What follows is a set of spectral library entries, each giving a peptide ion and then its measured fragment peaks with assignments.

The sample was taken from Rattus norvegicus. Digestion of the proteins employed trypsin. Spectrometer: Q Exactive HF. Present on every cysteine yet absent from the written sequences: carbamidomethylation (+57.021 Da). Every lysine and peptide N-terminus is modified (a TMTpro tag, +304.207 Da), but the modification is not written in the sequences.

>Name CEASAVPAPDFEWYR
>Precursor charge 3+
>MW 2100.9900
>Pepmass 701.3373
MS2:
    mz 113.071 height 1
    mz 120.081 height 3 label imm. F
    mz 141.066 height 3 label internal-AS-H2O
    mz 141.102 height 15 label internal-PA-CO
    mz 159.076 height 2 label internal-AS
    mz 159.092 height 2 label imm. W
    mz 169.097 height 8 label internal-PA
    mz 175.119 height 6 label y1
    mz 185.092 height 3 label internal-PD-CO
    mz 213.087 height 7 label internal-PD
    mz 252.098 height 2
    mz 277.118 height 2 label internal-FE
    mz 284.123 height 1 label internal-APD
    mz 305.214 height 2 label intact tag
    mz 321.155 height 2 label y2-NH3
    mz 338.182 height 2 label y2
    mz 360.155 height 3 label internal-PDF
    mz 403.146 height 2
    mz 461.203 height 1
    mz 461.304 height 6
    mz 465.245 height 14 label b1
    mz 489.199 height 6 label internal-PDFE
    mz 489.335 height 6
    mz 503.278 height 2
    mz 524.261 height 9 label y3
    mz 527.209 height 2
    mz 532.377 height 1
    mz 560.372 height 16
    mz 566.292 height 2 label a2
    mz 594.287 height 28 label b2
    mz 619.319 height 2
    mz 637.330 height 2 label a3
    mz 647.278 height 2
    mz 653.304 height 4 label y4
    mz 657.290 height 2 label internal-PAPDFE
    mz 657.425 height 2
    mz 665.324 height 21 label b3
    mz 675.277 height 3 label internal-PDFEW
    mz 716.335 height 2
    mz 724.361 height 5 label a4
    mz 734.346 height 51 label b4-H2O
    mz 742.514 height 2
    mz 752.356 height 40 label b4
    mz 770.509 height 5
    mz 772.452 height 3
    mz 777.388 height 3
    mz 795.398 height 11 label a5
    mz 800.372 height 37 label y5
    mz 805.383 height 16 label b5-H2O
    mz 822.392 height 1
    mz 823.393 height 60 label b5
    mz 838.341 height 2 label internal-PDFEWY
    mz 841.546 height 3
    mz 843.365 height 1
    mz 894.467 height 3 label a6
    mz 898.568 height 1
    mz 915.399 height 16 label y6
    mz 922.461 height 14 label b6
    mz 995.425 height 3 label y7-NH3
    mz 1012.452 height 58 label y7
    mz 1083.489 height 11 label y8
    mz 1163.517 height 4 label y9-NH3
    mz 1180.541 height 100 label y9
    mz 1279.610 height 1 label y10
Estimated confidence: near certain, 99%

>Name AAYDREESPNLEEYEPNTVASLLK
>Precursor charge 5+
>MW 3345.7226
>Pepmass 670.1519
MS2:
    mz 110.071 height 9
    mz 120.081 height 17
    mz 136.076 height 30 label imm. Y
    mz 167.081 height 3
    mz 173.128 height 5 label internal-TV-CO
    mz 201.123 height 3 label internal-TV
    mz 212.103 height 14 label internal-PN
    mz 216.098 height 3 label internal-NT
    mz 227.103 height 4 label internal-EP
    mz 230.170 height 6
    mz 265.118 height 3 label internal-EY-CO
    mz 280.167 height 3
    mz 293.113 height 3 label internal-EY
    mz 295.141 height 14 label internal-PNT-H2O
    mz 305.214 height 7 label intact tag
    mz 313.151 height 13 label internal-PNT
    mz 323.225 height 8
    mz 348.257 height 3 label a1
    mz 376.252 height 4 label b1
    mz 388.288 height 3
    mz 394.208 height 3
    mz 440.283 height 5
    mz 447.289 height 3 label b2
    mz 450.317 height 3
    mz 451.320 height 57 label y1
    mz 508.342 height 3
    mz 564.404 height 42 label y2
    mz 582.361 height 3 label a3
    mz 677.488 height 6 label y3
    mz 725.379 height 4 label b4
    mz 748.417 height 3
    mz 764.520 height 12 label y4
    mz 782.401 height 10
    mz 803.476 height 3
    mz 835.557 height 14 label y5
    mz 874.514 height 4
    mz 929.469 height 4
    mz 945.550 height 4
    mz 1016.590 height 3
    mz 1139.566 height 16 label b7
    mz 1183.135 height 3
    mz 1198.602 height 6 label a8
    mz 1208.586 height 9 label b8-H2O
    mz 1226.597 height 37 label b8
    mz 1277.560 height 3
    mz 1282.574 height 6
    mz 1339.674 height 3
    mz 1409.699 height 12 label a10
    mz 1437.693 height 100 label b10
    mz 1522.782 height 16 label a11
    mz 1550.777 height 28 label b11
    mz 1651.824 height 7 label a12
    mz 1662.791 height 4 label b12-NH3
    mz 1679.818 height 37 label b12
    mz 1780.866 height 10 label a13
    mz 1791.838 height 6 label b13-NH3
    mz 1808.862 height 49 label b13
    mz 1943.929 height 4 label a14
    mz 1971.926 height 13 label b14
    mz 2072.972 height 5 label a15
    mz 2082.950 height 7 label b15-H2O
    mz 2100.968 height 29 label b15
    mz 2520.386 height 3
    mz 2676.518 height 4
Estimated confidence: near certain, 99%

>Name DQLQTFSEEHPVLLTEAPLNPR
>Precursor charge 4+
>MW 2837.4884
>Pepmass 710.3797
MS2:
    mz 110.071 height 10 label imm. H
    mz 169.133 height 6 label internal-PV-CO
    mz 175.119 height 4 label y1
    mz 183.149 height 6 label internal-PL-CO
    mz 197.128 height 7 label internal-PV
    mz 211.144 height 3 label internal-PL
    mz 226.082 height 4
    mz 227.066 height 7
    mz 231.097 height 4 label internal-TE
    mz 244.093 height 31
    mz 255.145 height 6 label y2-NH3
    mz 272.172 height 9 label y2
    mz 310.212 height 7 label internal-PVL
    mz 323.225 height 14
    mz 325.187 height 6 label internal-PLN
    mz 357.177 height 5
    mz 369.188 height 5 label y3-NH3
    mz 386.215 height 10 label y3
    mz 451.320 height 3
    mz 499.299 height 15 label y4
    mz 579.324 height 3 label y5-NH3
    mz 596.351 height 100 label y5
    mz 667.389 height 28 label y6
    mz 796.432 height 17 label y7
    mz 897.478 height 19 label y8
    mz 934.458 height 3
    mz 1010.562 height 11 label y9
    mz 1035.506 height 8
    mz 1123.648 height 11 label y10
    mz 1139.590 height 3
    mz 1146.539 height 4
    mz 1163.564 height 6
    mz 1203.632 height 3
    mz 1231.627 height 6
    mz 1248.654 height 4
    mz 1276.649 height 9
    mz 1319.768 height 13 label y12
    mz 1344.713 height 6
    mz 1359.688 height 5
    mz 1373.702 height 3
    mz 1382.675 height 5 label b9
    mz 1444.776 height 6
    mz 1472.771 height 12
    mz 1491.740 height 7 label a10
    mz 1501.713 height 4 label b10-H2O
    mz 1519.734 height 21 label b10
    mz 1540.833 height 6
    mz 1557.854 height 3
    mz 1585.854 height 11
    mz 1616.786 height 6 label b11
    mz 1667.890 height 3
    mz 1687.862 height 10 label a12
    mz 1715.854 height 19 label b12
    mz 1781.976 height 5
    mz 1800.944 height 7 label a13
    mz 1810.918 height 4 label b13-H2O
    mz 1828.939 height 21 label b13
    mz 1942.025 height 9 label b14
    mz 2025.060 height 16 label b15-H2O
    mz 2128.287 height 31
    mz 2154.102 height 3 label b16-H2O
    mz 2171.110 height 3
    mz 2464.307 height 3
    mz 2594.405 height 4
Estimated confidence: near certain, 99%